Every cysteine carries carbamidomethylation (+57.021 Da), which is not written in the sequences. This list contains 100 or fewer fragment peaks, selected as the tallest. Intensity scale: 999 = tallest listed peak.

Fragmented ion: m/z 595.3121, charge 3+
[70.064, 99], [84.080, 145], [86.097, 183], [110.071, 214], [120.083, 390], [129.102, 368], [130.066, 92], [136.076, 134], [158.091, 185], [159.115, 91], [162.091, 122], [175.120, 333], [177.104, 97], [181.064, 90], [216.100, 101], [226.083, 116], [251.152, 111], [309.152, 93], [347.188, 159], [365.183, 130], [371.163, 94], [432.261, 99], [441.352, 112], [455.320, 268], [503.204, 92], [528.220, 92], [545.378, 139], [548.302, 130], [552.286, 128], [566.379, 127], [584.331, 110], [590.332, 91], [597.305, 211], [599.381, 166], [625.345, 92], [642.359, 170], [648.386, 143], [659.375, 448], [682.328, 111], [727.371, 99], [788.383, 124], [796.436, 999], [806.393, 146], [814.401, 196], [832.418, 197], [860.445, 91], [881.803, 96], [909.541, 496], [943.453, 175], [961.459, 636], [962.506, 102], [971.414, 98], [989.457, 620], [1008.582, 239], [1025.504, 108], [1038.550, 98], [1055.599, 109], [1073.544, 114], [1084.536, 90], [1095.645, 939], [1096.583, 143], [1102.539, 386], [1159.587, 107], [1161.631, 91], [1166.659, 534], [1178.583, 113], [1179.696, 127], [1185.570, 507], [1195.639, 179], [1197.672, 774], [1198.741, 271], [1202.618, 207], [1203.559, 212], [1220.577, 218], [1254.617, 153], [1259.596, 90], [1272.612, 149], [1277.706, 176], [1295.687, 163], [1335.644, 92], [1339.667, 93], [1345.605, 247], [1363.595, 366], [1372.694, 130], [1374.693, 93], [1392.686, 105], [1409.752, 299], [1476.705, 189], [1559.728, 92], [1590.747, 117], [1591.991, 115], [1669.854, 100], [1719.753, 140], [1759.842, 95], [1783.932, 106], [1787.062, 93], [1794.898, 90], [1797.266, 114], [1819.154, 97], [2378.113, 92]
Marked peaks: 175.120 y(1), 432.261 y(3), 659.375 y(5), 796.436 y(6), 909.541 y(7), 1008.582 y(8), 1095.645 y(9), 548.302 y(9)++, 1166.659 y(10), 1295.687 y(11), 1409.752 y(12), 158.091 y(1)-NH3, 642.359 y(5)-NH3, 1277.706 y(11)-H2O, 1392.686 y(12)-NH3, 971.414 b(9)-NH3, 1335.644 b(12)-NH3, 347.188 a(3), 84.080 imm K-NH3, 86.097 imm L/I, 110.071 imm H
Match: TCLNEASVLHNLKER
Conf.: confident, 99%
Mods: only the fixed ones | Theoretical neutral mass: 1782.9047 Da | Precursor mass error: +5.5 ppm | Cleavages seen: 10 of 14 | Protein match: Myosin-9 (MYH9, P35579) | Residues: 90-104 | Taxon: Homo sapiens | Specificity: one end was not made by the enzyme

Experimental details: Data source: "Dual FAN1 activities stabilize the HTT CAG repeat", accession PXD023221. The biological material was derived from Homo sapiens. The study asks how FAN1 interacts with the mismatch repair protein MLH1 to stabilize the HTT CAG repeat in Huntington's disease models. Crosslinking immunoprecipitation mass spectrometry was done on Myc-FAN1 pulled down from HEK293T cells overexpressing it, and on endogenous FAN1 pulled down from Huntington's disease lymphoblastoid cells, to map contact sites between FAN1, MLH1 and PMS2. The sample: strain: lymphoblastoid cell line; material: cell lysate immunoprecipitate; genotype: endogenous FAN1; health: Huntington's disease; treatment: pull-down with anti-FAN1 antibody; extract: on-bead BS3 crosslinked tryptic peptides, SCX fractionated. The protein sample was treated with trypsin for digestion. The measurements were made on SYNAPT G2-Si.